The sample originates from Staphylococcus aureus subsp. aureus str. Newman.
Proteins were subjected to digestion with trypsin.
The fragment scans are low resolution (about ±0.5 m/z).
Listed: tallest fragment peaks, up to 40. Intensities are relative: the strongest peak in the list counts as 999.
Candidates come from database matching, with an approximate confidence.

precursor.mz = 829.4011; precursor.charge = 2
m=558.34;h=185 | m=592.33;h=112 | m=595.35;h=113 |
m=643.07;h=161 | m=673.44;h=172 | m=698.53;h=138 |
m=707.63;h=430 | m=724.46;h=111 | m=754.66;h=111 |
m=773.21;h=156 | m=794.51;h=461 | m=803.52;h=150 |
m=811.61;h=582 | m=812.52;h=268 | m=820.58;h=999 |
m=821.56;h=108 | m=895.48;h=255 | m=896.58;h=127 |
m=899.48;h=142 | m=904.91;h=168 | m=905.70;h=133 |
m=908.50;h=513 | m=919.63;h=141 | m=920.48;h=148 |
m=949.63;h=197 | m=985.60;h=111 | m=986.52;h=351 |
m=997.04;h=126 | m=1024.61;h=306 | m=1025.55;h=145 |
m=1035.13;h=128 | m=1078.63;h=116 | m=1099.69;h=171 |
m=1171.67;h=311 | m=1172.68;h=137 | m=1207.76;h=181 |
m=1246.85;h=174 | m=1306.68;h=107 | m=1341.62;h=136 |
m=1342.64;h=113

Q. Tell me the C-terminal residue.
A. Lysine (K).

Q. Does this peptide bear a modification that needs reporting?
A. No, none.

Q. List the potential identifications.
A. EDELFETAKYDGIK
Reliability: very strong

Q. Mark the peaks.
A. 820.58 precursor-H2O(2+), 794.51 y7, 707.63 y12(2+), 1171.67 y10, 1024.61 y9, 895.48 y8, 643.07 y11(2+), 1025.55 y9+i, 1172.68 y10+i, 1341.62 b11, 896.58 y8+i, 595.35 y5, 1342.64 b11+i

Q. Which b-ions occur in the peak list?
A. b11.

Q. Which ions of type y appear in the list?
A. y5, y7, y8, y9, y10, y11 and y12.

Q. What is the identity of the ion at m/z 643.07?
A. m/z 643.07 = y11(2+); the last 11 residues (LFETAKYDGIK), charge 2+.

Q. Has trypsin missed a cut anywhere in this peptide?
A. 1 skipped, after K9.